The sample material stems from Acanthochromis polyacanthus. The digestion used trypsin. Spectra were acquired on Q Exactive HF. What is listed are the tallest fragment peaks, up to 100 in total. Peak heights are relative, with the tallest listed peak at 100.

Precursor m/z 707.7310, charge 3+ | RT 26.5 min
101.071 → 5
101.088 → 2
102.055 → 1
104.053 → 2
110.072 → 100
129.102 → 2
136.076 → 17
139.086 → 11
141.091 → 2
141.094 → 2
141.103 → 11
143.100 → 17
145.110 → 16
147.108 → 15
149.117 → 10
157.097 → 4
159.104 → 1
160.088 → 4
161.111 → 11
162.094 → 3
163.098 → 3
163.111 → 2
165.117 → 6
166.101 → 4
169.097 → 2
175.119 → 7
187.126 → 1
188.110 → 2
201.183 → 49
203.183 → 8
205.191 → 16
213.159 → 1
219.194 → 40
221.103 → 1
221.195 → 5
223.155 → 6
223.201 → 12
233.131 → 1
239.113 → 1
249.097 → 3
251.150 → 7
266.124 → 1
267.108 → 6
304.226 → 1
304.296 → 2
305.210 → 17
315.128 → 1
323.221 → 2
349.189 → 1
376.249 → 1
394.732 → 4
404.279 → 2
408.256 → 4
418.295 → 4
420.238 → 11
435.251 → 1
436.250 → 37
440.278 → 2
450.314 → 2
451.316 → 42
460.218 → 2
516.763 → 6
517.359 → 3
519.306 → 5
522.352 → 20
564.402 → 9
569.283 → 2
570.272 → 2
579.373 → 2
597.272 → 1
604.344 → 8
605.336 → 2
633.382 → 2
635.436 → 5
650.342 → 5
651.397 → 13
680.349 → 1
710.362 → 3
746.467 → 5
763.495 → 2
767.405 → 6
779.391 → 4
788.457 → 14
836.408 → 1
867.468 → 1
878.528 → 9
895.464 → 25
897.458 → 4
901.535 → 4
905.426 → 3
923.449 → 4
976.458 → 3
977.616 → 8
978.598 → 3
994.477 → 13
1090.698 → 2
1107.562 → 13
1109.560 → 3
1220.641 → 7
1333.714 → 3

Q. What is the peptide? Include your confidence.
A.
1) [+304.2054]-DVMEGSALLIHEAK[+304.2054] [0.99]

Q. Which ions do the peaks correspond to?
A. 102.055 is immonium E, 104.053 is immonium M, 110.072 is immonium H, 305.210 is intact tag, 394.732 is y4++, 420.238 is b1+, 451.316 is y1+, 519.306 is b2+, 522.352 is y2+, 633.382 is y3-H2O+, 650.342 is b3+, 651.397 is y3+, 779.391 is b4+, 788.457 is y4+, 836.408 is b5+, 901.535 is y5+, 905.426 is b6-H2O+, 923.449 is b6+, 976.458 is b7-H2O+, 994.477 is b7+, 1107.562 is b8+, 1220.641 is b9+, 1333.714 is b10+

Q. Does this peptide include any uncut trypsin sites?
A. There are none.